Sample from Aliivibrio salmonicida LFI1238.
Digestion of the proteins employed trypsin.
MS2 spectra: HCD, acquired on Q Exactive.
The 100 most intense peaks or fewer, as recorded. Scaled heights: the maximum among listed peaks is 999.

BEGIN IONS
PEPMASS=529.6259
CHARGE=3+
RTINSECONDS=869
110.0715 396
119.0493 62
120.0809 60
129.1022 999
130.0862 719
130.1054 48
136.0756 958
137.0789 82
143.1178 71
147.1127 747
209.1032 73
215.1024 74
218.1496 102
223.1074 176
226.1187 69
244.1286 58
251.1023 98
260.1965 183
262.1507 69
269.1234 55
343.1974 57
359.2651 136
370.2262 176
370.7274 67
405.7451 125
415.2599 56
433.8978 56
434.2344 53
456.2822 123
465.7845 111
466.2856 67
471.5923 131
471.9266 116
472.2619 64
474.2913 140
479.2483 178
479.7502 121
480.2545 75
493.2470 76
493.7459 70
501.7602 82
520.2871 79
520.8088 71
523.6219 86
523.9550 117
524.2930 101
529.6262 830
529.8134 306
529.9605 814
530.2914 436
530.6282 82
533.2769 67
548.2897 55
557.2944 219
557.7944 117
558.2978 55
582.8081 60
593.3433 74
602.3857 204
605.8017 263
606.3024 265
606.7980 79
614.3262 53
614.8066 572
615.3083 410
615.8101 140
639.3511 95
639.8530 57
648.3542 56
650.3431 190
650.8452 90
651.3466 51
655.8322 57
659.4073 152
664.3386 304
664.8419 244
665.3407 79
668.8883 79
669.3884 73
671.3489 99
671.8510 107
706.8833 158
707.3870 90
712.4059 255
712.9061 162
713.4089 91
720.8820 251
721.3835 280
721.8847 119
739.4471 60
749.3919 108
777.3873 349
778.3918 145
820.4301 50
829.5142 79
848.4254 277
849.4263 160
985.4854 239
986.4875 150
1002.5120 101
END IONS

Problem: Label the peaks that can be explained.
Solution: 129.1022 = y1-H2O, 136.0756 = Imm-Y, 529.6262 = parent^3+, 529.9605 = parent^3+ 13C, 147.1127 = y1, 130.0862 = y1-NH3, 614.8066 = b10^2+, 530.2914 = parent^3+ 13C2, 615.3083 = b10^2+ 13C, 110.0715 = Imm-H, 777.3873 = b6, 664.3386 = b11^2+, 721.3835 = b12^2+ 13C, 848.4254 = b7, 606.3024 = b10-H2O^2+ 13C, 605.8017 = b10-H2O^2+, 712.4059 = y12^2+, 720.8820 = b12^2+, 664.8419 = b11^2+ 13C, 985.4854 = b8, 557.2944 = b9^2+, 602.3857 = y5, 260.1965 = y2, 370.2262 = y6^2+, 223.1074 = a2, 712.9061 = y12^2+ 13C, 849.4263 = b7 13C, 986.4875 = b8 13C, 778.3918 = b6 13C, 474.2913 = y4, 615.8101 = b10^2+ 13C2, 359.2651 = y3, 405.7451 = y7^2+, 456.2822 = y4-H2O, 721.8847 = b12^2+ 13C2, 557.7944 = b9^2+ 13C, 523.9550 = parent-NH3^3+, 749.3919 = a6, 524.2930 = parent-NH3^3+ 13C, 251.1023 = b2, 713.4089 = y12^2+ 13C2, 523.6219 = parent-H2O^3+, 530.6282 = parent^3+ 13C3, 137.0789 = Imm-Y 13C, 520.2871 = b4, 665.3407 = b11^2+ 13C2, 668.8883 = y11^2+, 493.2470 = b8^2+, 480.2545 = internal HKDV, 215.1024 = internal DV, 669.3884 = y11^2+ 13C, 209.1032 = internal AH, 493.7459 = b8^2+ 13C, 370.7274 = y6^2+ 13C, 739.4471 = y6, 244.1286 = internal KD, 655.8322 = b11-NH3^2+, 343.1974 = internal KDV, 558.2978 = b9^2+ 13C2, 548.2897 = b9-H2O^2+, 820.4301 = a7, 130.1054 = y1-H2O 13C

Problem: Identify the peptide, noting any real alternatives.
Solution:
1. YSLRQEAHKDVLK | 99%

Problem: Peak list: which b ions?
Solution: b2, b4, b6, b7, b8, b9, b10, b11 and b12.

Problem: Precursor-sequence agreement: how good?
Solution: The theoretical value, m/z 529.6265, yields a relative error of -1.1 ppm.

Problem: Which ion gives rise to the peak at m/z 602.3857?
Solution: m/z 602.3857 is assigned as y5, that is, the last 5 residues (KDVLK), charge 1+.